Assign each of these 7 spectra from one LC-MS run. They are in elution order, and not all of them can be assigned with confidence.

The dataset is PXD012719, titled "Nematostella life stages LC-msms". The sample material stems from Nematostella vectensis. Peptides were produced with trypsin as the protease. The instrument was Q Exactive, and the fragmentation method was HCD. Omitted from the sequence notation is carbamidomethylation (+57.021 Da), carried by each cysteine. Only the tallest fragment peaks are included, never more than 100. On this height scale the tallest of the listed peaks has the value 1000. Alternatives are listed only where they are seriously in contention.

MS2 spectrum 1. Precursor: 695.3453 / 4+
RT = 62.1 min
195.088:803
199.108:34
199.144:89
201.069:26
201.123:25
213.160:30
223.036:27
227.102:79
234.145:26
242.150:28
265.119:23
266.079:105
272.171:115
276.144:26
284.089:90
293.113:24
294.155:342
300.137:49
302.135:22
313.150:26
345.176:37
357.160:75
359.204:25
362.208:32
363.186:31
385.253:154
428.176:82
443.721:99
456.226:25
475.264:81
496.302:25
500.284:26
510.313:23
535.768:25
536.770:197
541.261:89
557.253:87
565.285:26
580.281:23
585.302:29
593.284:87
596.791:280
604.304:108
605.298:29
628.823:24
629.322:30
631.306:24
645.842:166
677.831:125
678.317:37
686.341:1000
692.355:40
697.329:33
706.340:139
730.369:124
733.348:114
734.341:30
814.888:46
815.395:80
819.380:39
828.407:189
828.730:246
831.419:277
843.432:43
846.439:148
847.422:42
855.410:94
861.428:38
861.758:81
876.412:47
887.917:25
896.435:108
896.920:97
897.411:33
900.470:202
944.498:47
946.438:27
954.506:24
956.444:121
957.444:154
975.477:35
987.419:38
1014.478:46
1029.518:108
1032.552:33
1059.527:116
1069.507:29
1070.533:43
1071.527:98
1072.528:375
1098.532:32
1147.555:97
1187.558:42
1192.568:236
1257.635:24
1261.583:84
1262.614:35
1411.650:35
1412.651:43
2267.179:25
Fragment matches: y4+ = 475.264, y5+ = 604.304, y6+ = 733.348, y7+ = 846.439, y8+ = 975.477, y9+ = 1072.528, y9++ = 536.770, y10+ = 1187.558, y14++ = 814.888, y15++ = 896.435, y17++ = 1014.478, y21+++ = 828.407, y22+++ = 861.428, b2+ = 195.088, b3+ = 294.155, b8++ = 443.721, y15-NH3++ = 887.917, b3-H2O+ = 276.144, b17-NH3++ = 957.444, int(DKT) = 345.176, int(PVC) = 357.160, int(VPVC) = 456.226, int(PVCVH) = 593.284, int(PVCVHV) = 692.355, y14++ isotope = 815.395, y22+++ isotope = 861.758
Candidates, best first: {"GHVPVCVHVYPDKTDPELEEAQTR selected as M+2": 0.90}
Protein's organism: Nematostella vectensis

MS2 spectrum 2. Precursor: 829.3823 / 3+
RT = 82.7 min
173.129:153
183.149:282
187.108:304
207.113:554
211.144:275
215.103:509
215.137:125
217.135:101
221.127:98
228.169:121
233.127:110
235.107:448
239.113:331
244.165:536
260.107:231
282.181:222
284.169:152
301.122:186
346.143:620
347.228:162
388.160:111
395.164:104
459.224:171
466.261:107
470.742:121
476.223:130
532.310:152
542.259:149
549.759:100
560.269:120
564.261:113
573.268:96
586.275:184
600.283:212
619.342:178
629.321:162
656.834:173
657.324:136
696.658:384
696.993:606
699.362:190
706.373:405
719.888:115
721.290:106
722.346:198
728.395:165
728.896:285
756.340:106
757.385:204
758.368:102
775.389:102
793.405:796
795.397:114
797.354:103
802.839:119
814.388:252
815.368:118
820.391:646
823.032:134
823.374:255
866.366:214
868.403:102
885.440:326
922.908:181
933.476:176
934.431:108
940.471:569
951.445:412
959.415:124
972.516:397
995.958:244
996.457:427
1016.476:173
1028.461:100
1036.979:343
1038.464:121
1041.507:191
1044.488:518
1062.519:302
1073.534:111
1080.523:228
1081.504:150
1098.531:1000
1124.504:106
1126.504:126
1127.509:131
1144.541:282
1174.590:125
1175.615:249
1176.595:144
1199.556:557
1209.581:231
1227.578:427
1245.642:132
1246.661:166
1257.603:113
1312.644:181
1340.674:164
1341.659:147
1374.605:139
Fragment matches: y7+ = 820.391, y8+ = 933.476, y9+ = 1062.519, y10+ = 1175.615, y11++ = 656.834, y18++ = 1036.979, b2+ = 239.113, y18-NH3++ = 1028.461, b4-H2O+ = 395.164, p-H2O+++ = 823.032, p-NH3+++ = 823.374
Candidates, best first: {"HTSSPPFCDGSHIELPSEFNAR selected as M+1": 0.90}
Protein's organism: Nematostella vectensis

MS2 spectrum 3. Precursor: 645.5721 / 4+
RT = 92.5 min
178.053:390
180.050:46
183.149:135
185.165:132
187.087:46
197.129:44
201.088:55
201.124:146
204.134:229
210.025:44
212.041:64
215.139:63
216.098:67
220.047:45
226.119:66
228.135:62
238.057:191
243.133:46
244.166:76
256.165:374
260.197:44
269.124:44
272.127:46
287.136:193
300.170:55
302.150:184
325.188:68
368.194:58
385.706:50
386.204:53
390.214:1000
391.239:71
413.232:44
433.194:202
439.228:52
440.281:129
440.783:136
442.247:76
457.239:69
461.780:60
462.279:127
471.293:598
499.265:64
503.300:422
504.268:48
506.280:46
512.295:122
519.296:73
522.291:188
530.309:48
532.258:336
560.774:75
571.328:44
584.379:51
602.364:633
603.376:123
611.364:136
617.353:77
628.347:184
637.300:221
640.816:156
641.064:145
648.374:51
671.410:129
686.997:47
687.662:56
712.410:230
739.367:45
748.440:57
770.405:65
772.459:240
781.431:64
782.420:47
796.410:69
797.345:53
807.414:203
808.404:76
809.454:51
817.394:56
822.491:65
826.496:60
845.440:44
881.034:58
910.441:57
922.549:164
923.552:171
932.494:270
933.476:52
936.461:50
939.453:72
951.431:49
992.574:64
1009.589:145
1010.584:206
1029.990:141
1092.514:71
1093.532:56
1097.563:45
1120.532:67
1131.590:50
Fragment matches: y3+ = 391.239, y5+ = 637.300, y7+ = 807.414, y8+ = 936.461, y10+ = 1120.532, y10++ = 560.774, y19++ = 1029.990, y19+++ = 686.997, b4+ = 519.296, b7+ = 770.405, b7++ = 385.706, b8++ = 442.247, b2-H2O+ = 226.119, p-NH3++++ = 640.816, p-NH3++++ isotope = 641.064
Candidates, best first: {"KDFKPPGLN[Deamidated]ESKDPSEGIMDLMK selected as M+2": 0.50}

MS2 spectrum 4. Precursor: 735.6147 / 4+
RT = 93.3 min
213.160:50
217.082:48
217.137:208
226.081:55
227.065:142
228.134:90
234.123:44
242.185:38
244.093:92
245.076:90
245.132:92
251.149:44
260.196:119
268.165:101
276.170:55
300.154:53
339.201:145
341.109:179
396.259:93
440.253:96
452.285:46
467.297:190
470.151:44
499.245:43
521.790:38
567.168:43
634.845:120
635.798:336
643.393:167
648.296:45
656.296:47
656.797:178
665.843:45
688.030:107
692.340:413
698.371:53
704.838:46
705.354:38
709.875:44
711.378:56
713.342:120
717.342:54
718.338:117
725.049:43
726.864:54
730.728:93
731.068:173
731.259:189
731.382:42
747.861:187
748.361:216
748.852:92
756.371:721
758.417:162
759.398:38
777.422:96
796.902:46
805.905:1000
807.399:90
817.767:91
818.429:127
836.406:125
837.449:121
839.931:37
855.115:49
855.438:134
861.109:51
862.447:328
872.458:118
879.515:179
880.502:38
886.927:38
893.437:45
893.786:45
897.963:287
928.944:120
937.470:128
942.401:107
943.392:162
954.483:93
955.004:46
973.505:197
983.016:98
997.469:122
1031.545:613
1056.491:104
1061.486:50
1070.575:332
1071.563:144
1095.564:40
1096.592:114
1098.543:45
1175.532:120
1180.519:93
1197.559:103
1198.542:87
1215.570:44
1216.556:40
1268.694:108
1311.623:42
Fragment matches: y2+ = 260.196, y6+ = 698.371, y9+ = 1098.543, y11++ = 635.798, y12++ = 692.340, y13++ = 756.371, y14++ = 805.905, y15++ = 862.447, y16++ = 897.963, y18++ = 983.016, y19++ = 1031.545, y19+++ = 688.030, y20+++ = 730.728, y22+++ = 817.767, b2+ = 245.076, b11+ = 1215.570, y2-H2O+ = 242.185, y13-NH3++ = 747.861, y14-H2O++ = 796.902, b2-H2O+ = 227.065, b3-H2O+ = 341.109, b4-H2O+ = 470.151, b6-H2O+ = 731.259, b11-H2O+ = 1197.559, b11-NH3+ = 1198.542, b12-NH3+ = 1311.623, b13-H2O++ = 705.354, a2+ = 217.082, int(IV) = 213.160, int(NE-H2O) = 226.081, int(VQ) = 228.134, int(NE) = 244.093, int(PGL) = 268.165, int(FK) = 276.170, int(PGLA) = 339.201, int(KPGL) = 396.259, int(PGLAI) = 452.285, y20+++ isotope = 731.068, y13-NH3++ isotope = 748.361
Candidates, best first: {"EDNENFKPGLAIVQIGDREDSTSYIK selected as M+1": 0.85}
Protein's organism: Nematostella vectensis

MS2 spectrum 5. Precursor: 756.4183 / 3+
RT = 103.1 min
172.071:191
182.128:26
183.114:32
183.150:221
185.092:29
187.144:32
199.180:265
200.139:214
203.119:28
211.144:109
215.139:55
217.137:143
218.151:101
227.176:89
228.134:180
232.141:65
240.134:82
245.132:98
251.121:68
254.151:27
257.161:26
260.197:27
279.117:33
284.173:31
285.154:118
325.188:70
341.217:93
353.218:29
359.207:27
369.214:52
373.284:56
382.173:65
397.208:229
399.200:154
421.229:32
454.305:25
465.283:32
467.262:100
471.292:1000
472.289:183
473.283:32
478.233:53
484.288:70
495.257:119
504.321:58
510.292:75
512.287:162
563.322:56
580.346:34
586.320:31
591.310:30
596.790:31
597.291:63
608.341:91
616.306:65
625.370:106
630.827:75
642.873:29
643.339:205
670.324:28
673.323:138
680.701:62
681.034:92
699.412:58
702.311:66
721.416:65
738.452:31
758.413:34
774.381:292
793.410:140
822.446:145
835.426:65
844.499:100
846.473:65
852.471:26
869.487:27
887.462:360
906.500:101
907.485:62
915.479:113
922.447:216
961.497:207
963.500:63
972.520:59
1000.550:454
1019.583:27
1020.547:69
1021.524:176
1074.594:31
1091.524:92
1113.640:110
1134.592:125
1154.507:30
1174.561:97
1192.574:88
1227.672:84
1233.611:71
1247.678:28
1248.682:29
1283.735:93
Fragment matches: nothing assigned
Candidates, best first: none found

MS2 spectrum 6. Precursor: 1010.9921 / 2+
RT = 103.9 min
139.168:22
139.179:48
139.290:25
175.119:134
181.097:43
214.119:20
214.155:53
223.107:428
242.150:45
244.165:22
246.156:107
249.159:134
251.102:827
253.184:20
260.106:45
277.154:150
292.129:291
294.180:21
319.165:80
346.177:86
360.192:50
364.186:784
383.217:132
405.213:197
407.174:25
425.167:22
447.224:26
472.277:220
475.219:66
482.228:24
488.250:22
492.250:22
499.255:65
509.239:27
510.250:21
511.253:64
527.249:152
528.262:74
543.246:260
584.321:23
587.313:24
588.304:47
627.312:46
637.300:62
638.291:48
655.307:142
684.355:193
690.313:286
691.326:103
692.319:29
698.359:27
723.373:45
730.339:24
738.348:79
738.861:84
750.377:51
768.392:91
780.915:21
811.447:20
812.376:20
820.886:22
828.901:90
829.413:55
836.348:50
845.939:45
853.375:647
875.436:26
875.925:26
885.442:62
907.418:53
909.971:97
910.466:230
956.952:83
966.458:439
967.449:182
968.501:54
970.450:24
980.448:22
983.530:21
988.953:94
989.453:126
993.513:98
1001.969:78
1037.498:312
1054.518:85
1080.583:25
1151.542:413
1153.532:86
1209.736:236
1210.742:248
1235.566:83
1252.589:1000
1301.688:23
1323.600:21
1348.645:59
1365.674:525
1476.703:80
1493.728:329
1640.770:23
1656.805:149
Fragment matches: y1+ = 175.119, y2+ = 246.156, y3+ = 383.217, y4+ = 543.246, y5+ = 690.313, y6+ = 853.375, y7+ = 966.458, y8+ = 1037.498, y9+ = 1151.542, y10+ = 1252.589, y11+ = 1365.674, y12+ = 1493.728, y13+ = 1656.805, y13++ = 828.901, y14++ = 885.442, b2+ = 251.102, b3+ = 364.186, b4+ = 527.249, b5+ = 655.307, b6+ = 768.392, b9+ = 1054.518, y6-NH3+ = 836.348, y10-NH3+ = 1235.566, y11-NH3+ = 1348.645, y12-NH3+ = 1476.703, y12-NH3++ = 738.861, b3-H2O+ = 346.177, b4-H2O+ = 509.239, b5-H2O+ = 637.300, b6-H2O+ = 750.377, a2+ = 223.107, a4+ = 499.255, a5+ = 627.312, p-NH3++ = 1001.969, int(QI-CO) = 214.155, int(QI) = 242.150, int(YL-CO) = 249.159, int(YL) = 277.154, int(YQ) = 292.129, int(LYQ) = 405.213
Candidates, best first: {"SYLYQITNAIYFCHAR selected as M+1": 0.99}
Protein's organism: Nematostella vectensis

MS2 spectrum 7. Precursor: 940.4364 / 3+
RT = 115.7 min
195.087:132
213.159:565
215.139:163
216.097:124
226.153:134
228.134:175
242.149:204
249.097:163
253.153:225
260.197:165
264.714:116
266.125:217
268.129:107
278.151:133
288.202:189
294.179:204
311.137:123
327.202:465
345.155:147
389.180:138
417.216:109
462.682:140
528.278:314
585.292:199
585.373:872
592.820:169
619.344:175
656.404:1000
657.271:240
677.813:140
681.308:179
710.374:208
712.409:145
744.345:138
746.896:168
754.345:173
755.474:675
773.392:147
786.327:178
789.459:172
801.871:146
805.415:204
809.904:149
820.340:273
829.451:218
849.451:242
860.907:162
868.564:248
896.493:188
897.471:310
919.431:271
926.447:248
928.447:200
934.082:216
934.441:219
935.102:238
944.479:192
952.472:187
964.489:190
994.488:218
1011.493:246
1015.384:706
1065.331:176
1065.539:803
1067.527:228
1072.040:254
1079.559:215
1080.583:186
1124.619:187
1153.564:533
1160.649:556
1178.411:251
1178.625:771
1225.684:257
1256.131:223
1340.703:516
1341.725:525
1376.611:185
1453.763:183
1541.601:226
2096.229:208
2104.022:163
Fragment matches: y2+ = 294.179, y4+ = 528.278, y6+ = 712.409, y7+ = 849.451, y8+ = 964.489, y9+ = 1065.539, y10+ = 1178.625, y13++ = 746.896, b2+ = 266.125, b5+ = 657.271, b6+ = 786.327, b8+ = 1015.384, b13++ = 820.340, y19-H2O++ = 1153.564, b2-NH3+ = 249.097, p-NH3+++ = 934.082, int(NVI) = 327.202
Candidates, best first: {"HQNNYENDYFTNVITDHAISFFK selected as M+2": 0.99}
Protein's organism: Nematostella vectensis